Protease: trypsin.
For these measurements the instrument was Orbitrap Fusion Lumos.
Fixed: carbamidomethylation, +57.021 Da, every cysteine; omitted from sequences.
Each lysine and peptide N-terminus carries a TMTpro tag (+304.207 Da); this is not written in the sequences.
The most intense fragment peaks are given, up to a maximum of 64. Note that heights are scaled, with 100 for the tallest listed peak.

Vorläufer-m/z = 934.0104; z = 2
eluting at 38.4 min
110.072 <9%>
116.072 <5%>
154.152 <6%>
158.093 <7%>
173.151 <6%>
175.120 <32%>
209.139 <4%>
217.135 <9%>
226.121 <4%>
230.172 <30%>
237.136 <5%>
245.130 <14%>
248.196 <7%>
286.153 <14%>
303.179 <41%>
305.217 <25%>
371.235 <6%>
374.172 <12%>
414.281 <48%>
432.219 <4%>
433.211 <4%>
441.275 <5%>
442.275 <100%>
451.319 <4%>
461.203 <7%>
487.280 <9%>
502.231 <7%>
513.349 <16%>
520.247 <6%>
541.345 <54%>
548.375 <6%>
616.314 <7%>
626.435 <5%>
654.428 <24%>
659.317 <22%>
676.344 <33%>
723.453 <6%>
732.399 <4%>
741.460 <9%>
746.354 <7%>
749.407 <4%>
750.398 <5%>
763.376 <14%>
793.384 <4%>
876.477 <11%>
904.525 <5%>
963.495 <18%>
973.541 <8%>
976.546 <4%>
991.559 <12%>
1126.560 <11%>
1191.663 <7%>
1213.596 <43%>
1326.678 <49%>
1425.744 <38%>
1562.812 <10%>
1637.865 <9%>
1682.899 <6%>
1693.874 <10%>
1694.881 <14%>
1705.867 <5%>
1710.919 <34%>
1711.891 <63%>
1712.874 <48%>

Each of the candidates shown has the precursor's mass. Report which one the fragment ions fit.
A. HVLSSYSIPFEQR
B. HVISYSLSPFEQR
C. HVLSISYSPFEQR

B, sequence HVISYSLSPFEQR. Matched ions (b and y): 14 for A, 16 for B and 14 for C.

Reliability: 0.99
Ions assigned: 110.072 imm(H), 158.093 y1-NH3, 175.120 y1, 217.135 int PF-CO, 245.130 int PF, 286.153 y2-NH3, 303.179 y2, 305.217 tag ion, 374.172 int PFE, 414.281 a1, 432.219 y3, 442.275 b1, 461.203 int SPFE, 487.280 b6-H2O 2+, 502.231 int PFEQ, 513.349 a2, 541.345 b2, 626.435 a3, 654.428 b3, 659.317 y5-NH3, 676.344 y5, 723.453 b4-H2O, 741.460 b4, 746.354 y6-NH3, 763.376 y6, 904.525 b5, 963.495 y8, 973.541 b6-H2O, 991.559 b6, 1126.560 y9, 1213.596 y10, 1326.678 y11, 1425.744 y12